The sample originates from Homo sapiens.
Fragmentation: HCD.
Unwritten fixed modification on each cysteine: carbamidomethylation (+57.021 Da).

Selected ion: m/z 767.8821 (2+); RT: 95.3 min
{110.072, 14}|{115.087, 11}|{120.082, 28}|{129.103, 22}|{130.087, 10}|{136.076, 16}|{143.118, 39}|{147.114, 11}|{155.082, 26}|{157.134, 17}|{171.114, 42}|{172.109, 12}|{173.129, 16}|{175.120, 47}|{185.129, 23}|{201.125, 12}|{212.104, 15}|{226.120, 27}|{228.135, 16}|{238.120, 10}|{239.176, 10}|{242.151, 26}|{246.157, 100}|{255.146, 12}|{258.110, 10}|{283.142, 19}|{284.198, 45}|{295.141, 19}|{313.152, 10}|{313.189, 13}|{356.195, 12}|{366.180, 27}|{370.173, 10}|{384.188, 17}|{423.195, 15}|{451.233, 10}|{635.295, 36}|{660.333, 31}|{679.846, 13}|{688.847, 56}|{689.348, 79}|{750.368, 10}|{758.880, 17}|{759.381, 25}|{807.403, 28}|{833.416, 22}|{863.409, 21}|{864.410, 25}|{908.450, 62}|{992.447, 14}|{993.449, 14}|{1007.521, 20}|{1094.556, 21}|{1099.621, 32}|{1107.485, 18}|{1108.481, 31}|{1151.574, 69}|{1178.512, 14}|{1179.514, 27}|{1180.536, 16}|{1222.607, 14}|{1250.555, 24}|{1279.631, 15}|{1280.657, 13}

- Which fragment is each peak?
  y1 175.120, y2 246.157, y6 660.333, y7 807.403, y8 908.450, y9 1007.521, y10 1094.556, y11 1151.574, y12 1222.607, y13 1279.631, y14^2+ 688.847, b4 313.152, b5 384.188, y14-H2O^2+ 679.846, b3-H2O 238.120, b4-H2O 295.141, b5-H2O 366.180, a3 228.135, a5 356.195, parent-H2O^2+ 758.880, GP internal 155.082, VT-CO internal 173.129, VT internal 201.125, GPG internal 212.104, PGA internal 226.120, GPGA internal 283.142, PGAGS internal 370.173, immonium F 120.082, y14^2+ 13C 689.348, parent-H2O^2+ 13C 759.381

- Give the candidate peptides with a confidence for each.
  TGPGAGSVTFGELDAR
How sure: 0.99

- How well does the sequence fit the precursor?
  theoretical_mz=767.8784; error=+4.8 ppm.

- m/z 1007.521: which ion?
  At m/z 1007.521 the ion is y9, which denotes the last 9 residues (VTFGELDAR), charge 1+.